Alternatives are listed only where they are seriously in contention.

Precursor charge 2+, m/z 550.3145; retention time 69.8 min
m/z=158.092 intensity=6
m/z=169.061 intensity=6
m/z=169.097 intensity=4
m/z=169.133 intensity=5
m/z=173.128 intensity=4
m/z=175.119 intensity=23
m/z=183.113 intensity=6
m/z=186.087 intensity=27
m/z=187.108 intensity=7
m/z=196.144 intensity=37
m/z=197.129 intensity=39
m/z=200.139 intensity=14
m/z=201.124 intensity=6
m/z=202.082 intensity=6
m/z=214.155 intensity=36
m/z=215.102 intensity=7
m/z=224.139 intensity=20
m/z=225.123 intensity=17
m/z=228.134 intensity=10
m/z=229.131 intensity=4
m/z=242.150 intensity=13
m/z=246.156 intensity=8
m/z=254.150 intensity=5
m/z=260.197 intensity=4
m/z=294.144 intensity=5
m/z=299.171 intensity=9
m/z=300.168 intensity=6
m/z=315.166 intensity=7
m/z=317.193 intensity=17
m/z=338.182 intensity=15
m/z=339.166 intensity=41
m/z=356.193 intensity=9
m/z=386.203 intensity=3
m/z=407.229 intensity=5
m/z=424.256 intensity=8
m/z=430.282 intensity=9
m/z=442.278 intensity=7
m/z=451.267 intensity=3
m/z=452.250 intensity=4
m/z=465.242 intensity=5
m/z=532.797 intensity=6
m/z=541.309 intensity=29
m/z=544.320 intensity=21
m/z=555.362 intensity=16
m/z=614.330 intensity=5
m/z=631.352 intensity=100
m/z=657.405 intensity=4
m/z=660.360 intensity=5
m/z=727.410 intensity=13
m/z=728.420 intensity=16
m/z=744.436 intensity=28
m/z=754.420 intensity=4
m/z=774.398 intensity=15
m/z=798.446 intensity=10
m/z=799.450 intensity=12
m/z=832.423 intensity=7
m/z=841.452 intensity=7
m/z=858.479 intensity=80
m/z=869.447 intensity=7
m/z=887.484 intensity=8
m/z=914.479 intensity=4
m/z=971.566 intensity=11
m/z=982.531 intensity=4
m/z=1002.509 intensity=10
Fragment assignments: y1 at 175.119, y2 at 246.156, y3 at 317.193, y4 at 430.282, y5 at 544.320, y6 at 631.352, y7 at 744.436, y8 at 858.479, y9 at 971.566, b2 at 242.150, b3 at 356.193, y1-NH3 at 158.092, y2-NH3 at 229.131, y3-NH3 at 300.168, y6-NH3 at 614.330, y7-NH3 at 727.410, y8-NH3 at 841.452, b2-H2O at 224.139, b2-NH3 at 225.123, b3-H2O at 338.182, b3-NH3 at 339.166, b4-H2O at 451.267, b4-NH3 at 452.250, a2 at 214.155, p-H2O^2 at 541.309, internal IS-CO at 173.128, internal IS-H2O at 183.113, internal LN-CO at 200.139, internal IS at 201.124, internal SN at 202.082, internal LN at 228.134, internal NIA at 299.171, internal NIS at 315.166, internal SNIA at 386.203
Peptide: QLNISNIAAR
Confidence in the match: 0.99
Molecular formula: C46H82N16O15
Calculated monoisotopic mass: 1098.6146 Da
Protein's organism: Ruegeria pomeroyi
Observed mass: 1098.614 Da
Residues the ladder does not order: none
Probable co-eluting peptide: VDINDDGIIK, charge 2, m/z 551.29; its peaks: b2 at 215.102, y2 at 260.197, y6 at 660.360, y7 at 774.398, y8 at 887.484, y9 at 1002.509

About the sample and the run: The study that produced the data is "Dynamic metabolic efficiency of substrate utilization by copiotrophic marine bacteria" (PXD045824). The study covers Alteromonas macleodii and Ruegeria pomeroyi DSS-3. Sample conditions: strain: DSS-3; material: cells; medium: glucose + acetate. Cleaved with trypsin. MS/MS acquired on Orbitrap Fusion.